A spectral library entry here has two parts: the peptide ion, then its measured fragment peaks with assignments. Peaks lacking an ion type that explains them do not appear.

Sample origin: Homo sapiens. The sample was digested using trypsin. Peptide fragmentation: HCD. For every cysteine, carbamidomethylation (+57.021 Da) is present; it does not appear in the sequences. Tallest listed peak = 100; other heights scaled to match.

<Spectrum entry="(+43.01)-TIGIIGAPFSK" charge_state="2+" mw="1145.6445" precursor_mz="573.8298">
<mass_to_charge>84.08 86.10 120.08 129.10 130.09 143.12 145.06 147.11 171.11 216.13 217.13 226.12 234.14 240.13 245.13 258.14 315.17 332.16 341.22 373.19 381.21 428.25 478.27 549.30 606.33 719.41 889.51</mass_to_charge>
<RelativeIntensity>16.5 100.0 8.8 21.7 4.0 3.2 12.7 7.0 5.3 7.5 9.0 3.0 21.3 23.5 4.0 17.3 70.5 8.1 2.0 2.1 3.4 3.1 47.9 8.1 23.3 20.1 10.8</RelativeIntensity>
<annotation>"Imm-K-NH3" "Imm-L/I" "Imm-F" "y1-H2O" "y1-NH3" "int IG-CO" "b1" "y1" "int IG" "y2-H2O" "int PF-CO" "int GAP" "y2" "b2-H2O" "int PF" "b2" "b3" "int PFS" "int GIIG" "int GAPF" "y3" "b4" "y4" "y5" "y6" "y7" "y9"</annotation>
</Spectrum>
Match confidence: confident, 99%

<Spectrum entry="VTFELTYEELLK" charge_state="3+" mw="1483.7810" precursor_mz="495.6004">
<mass_to_charge>102.06 120.08 129.10 130.09 136.08 147.11 173.13 183.11 197.13 201.12 215.14 221.13 225.12 231.11 237.12 242.19 243.13 249.12 259.09 260.20 265.12 277.12 293.11 330.18 348.19 354.17 360.15 372.18 373.28 378.17 390.20 397.72 422.16 449.24 459.22 477.23 484.31 485.26 491.25 502.32 523.20 535.24 562.32 572.31 590.32 613.36 631.37 673.36 794.43 895.48 990.55 1008.56 1119.59 1137.60</mass_to_charge>
<RelativeIntensity>10.4 40.3 11.5 15.0 100.0 22.9 20.3 5.5 3.4 15.4 8.4 31.6 4.5 2.9 13.7 3.4 9.3 31.8 11.8 21.4 11.3 28.6 13.6 19.7 5.2 6.1 3.8 12.7 12.1 19.2 6.6 6.0 16.0 6.8 3.8 18.6 7.0 2.5 8.7 25.0 4.4 9.1 3.0 3.0 3.6 11.6 42.7 4.3 43.8 12.6 5.8 5.2 5.9 4.9</RelativeIntensity>
<annotation>"Imm-E" "Imm-F" "y1-H2O" "y1-NH3" "Imm-Y" "y1" "a2" "b2-H2O" "int LT-H2O" "b2" "int LT" "int TF-CO" "int EL-H2O" "int TF-H2O" "int TY-CO" "y2-H2O" "int EL" "int TF" "int EE" "y2" "int TY" "int FE" "int YE" "b3-H2O" "b3" "int EEL-H2O" "int TFE-H2O" "int EEL" "y3" "int TFE" "int FEL" "y6++" "int YEE" "a4" "b4-H2O" "b4" "y4-H2O" "int EELL" "int TFEL" "y4" "int TYEE" "int YEEL" "a5" "b5-H2O" "b5" "y5-H2O" "y5" "b6-H2O" "y6" "y7" "y8-H2O" "y8" "y9-H2O" "y9"</annotation>
</Spectrum>
Match confidence: confident, 99%

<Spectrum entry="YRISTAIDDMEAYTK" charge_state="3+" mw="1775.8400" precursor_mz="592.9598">
<mass_to_charge>102.06 104.05 129.10 130.09 136.08 147.11 173.13 201.12 203.07 219.08 229.12 230.15 231.06 247.08 248.16 261.09 303.15 320.17 332.13 337.69 371.68 411.23 447.16 482.26 491.15 520.29 603.33 611.31 621.34 664.38 674.37 692.38 742.35 777.47 805.46 857.37 920.49 954.39 972.40 1035.51 1085.48</mass_to_charge>
<RelativeIntensity>5.3 13.1 15.1 8.0 23.3 17.2 5.1 7.2 2.9 3.8 6.6 3.7 5.0 3.2 18.2 4.6 5.0 4.2 5.3 3.0 3.0 16.5 3.5 18.1 3.1 4.0 11.3 20.1 11.6 29.6 5.6 100.0 16.9 8.0 12.2 17.1 5.7 4.8 40.2 17.1 3.3</RelativeIntensity>
<annotation>"Imm-E" "Imm-M" "y1-H2O" "y1-NH3" "Imm-Y" "y1" "int IS-CO" "int IS" "int DD-CO" "int DM-CO" "int ID" "y2-H2O" "int DD" "int DM" "y2" "int ME" "b2-NH3" "b2" "int MEA" "b6-H2O++" "y6++" "y3" "int DMEA" "y4" "int DDME" "b4" "b5-H2O" "y5" "b5" "a6" "b6-H2O" "b6" "y6" "a7" "b7" "y7" "b8" "y8-H2O" "y8" "b9" "y9"</annotation>
</Spectrum>
Match confidence: confident, 99%